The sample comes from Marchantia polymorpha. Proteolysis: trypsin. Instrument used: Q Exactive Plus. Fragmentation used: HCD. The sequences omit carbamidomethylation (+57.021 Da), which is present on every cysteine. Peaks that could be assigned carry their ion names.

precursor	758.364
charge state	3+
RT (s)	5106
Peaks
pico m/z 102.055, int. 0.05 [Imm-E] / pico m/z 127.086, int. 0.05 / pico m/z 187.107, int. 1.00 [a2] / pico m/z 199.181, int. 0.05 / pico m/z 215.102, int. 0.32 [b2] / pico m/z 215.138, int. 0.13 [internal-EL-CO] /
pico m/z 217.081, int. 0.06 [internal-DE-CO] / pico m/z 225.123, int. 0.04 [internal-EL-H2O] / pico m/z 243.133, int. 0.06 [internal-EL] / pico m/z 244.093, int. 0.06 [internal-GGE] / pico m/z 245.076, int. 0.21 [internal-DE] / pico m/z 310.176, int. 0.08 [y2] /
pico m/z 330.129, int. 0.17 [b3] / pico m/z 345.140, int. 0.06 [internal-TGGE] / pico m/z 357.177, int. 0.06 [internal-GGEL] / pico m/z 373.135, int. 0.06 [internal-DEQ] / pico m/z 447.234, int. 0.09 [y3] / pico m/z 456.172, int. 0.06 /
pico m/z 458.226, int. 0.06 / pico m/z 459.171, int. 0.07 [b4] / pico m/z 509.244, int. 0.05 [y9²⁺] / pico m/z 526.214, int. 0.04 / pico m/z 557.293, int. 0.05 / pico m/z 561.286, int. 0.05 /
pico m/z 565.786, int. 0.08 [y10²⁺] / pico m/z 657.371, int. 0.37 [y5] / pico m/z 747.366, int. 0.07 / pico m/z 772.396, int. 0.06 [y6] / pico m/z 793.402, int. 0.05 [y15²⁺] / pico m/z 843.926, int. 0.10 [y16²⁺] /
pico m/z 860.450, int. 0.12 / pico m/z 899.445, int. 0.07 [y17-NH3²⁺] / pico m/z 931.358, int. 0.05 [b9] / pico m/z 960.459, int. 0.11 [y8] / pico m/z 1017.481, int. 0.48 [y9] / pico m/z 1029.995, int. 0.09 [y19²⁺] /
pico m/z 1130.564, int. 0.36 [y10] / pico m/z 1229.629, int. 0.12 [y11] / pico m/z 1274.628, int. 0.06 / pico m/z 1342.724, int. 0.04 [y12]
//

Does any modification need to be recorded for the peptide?
None.

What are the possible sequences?
1) DVDEQTGGELVLGGMDPLHYK	99%

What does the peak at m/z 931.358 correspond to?
That peak, m/z 931.358, is b9: the first 9 residues (DVDEQTGGE), charge 1+.

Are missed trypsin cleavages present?
The peptide contains none.